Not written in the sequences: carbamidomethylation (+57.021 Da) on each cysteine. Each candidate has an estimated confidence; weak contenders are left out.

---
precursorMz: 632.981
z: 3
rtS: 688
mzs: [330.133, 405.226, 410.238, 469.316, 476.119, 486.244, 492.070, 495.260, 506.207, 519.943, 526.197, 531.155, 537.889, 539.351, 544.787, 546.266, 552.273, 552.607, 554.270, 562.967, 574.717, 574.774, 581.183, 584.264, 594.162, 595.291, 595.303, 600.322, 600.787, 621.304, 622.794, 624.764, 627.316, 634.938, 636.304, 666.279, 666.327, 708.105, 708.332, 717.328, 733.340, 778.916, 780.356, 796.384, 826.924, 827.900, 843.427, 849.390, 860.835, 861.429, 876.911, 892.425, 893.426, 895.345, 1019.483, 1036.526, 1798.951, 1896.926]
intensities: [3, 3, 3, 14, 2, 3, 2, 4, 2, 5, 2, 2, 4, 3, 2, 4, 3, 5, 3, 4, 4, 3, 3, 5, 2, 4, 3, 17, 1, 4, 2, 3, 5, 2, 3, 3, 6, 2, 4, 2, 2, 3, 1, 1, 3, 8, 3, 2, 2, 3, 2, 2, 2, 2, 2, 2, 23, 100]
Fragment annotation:
- 469.316: y4
- 636.304: y5 +S[Phospho]
- 861.429: y7 +PQ
- 495.260: y8++ +K
- 595.303: y10++ +AE
- 827.900: y14++
- 552.273: y14+++
- 892.425: y15++ +E
- 708.332: b6
- 1036.526: b9 +AEK
- 843.427: y7-H2O
- 778.916: y14-H3PO4++
- 1019.483: b9-NH3
- 622.794: b11-NH3++
- 826.924: b15-H3PO4++
- 600.322: prec-H3PO4+++
- 1896.926: prec
- 330.133: int. EEA
- 552.607: y14+++ 13C
Top hit: LEEAHQAEKPQS[Phospho]PPKK
Chance of being right: 0.99
Modifications: phosphorylation on S12
Chemical formula: C79H130N23O29P
Cleavages seen: 7 of 15

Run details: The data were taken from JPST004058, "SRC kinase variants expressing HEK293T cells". Source organism: Homo sapiens. Experimental condition: strain: HEK293T; material: cell lysate; extract: TiO2 phosphopeptide enrichment. The digestion used trypsin.